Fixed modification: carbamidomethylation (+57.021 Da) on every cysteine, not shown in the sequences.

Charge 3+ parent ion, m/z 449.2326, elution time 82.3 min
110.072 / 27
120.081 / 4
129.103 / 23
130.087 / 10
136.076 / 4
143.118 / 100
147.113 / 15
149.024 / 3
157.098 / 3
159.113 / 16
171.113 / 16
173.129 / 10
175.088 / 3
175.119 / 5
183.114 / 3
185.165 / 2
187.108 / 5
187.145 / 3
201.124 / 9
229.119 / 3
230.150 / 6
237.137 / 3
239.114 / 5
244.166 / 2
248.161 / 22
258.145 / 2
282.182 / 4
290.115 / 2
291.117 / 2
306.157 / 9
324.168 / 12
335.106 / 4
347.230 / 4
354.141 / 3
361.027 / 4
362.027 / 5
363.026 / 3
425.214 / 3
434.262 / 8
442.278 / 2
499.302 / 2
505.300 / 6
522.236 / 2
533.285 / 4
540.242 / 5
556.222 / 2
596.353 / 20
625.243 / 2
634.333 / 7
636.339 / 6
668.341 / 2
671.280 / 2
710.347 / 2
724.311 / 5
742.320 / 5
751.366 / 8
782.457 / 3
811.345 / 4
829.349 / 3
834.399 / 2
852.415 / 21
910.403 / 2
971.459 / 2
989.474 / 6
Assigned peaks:
| m/z | ion |
|---|---|
| 147.11 | y1 +K |
| 248.16 | y2 +T |
| 347.23 | y3 +V |
| 434.26 | y4 +S |
| 505.30 | y5 +A |
| 636.34 | y6 +M |
| 751.37 | y7 +D |
| 852.42 | y8 +T |
| 989.47 | y9 +H |
| 171.11 | b2 +GL |
| 258.15 | b3 +S |
| 710.35 | b7 |
| 129.10 | y1-H2O |
| 130.09 | y1-NH3 |
| 834.40 | y8-H2O |
| 971.46 | y9-H2O |
| 143.12 | a2 |
| 230.15 | a3 |
| 159.11 | internal SV-CO |
| 173.13 | internal LS-CO |
| 183.11 | internal LS-H2O |
| 187.11 | internal SV |
| 201.12 | internal LS |
| 237.14 | internal VH |
| 239.11 | internal HT |
| 306.16 | internal SVH-H2O |
| 324.17 | internal SVH |
| 354.14 | internal HTD |
| 425.21 | internal SVHT |
| 110.07 | imm H |
Likeliest peptide: GLSVHTDMASVTK (high, 99%)
Mods: none
Chemical formula: C56H96N16O20S
Calculated mass: 1344.6708 Da
Protein: Segment polarity protein dishevelled homolog DVL-2 (DVL2, O14641)
Species: Homo sapiens
Order taken from the database: G1-L2

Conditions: The sample was sourced from Homo sapiens. Sample details: strain: HEK293T; material: cells; method: Q Exactive, data-dependent MS/MS. Protease used: trypsin. Fragmentation type: HCD.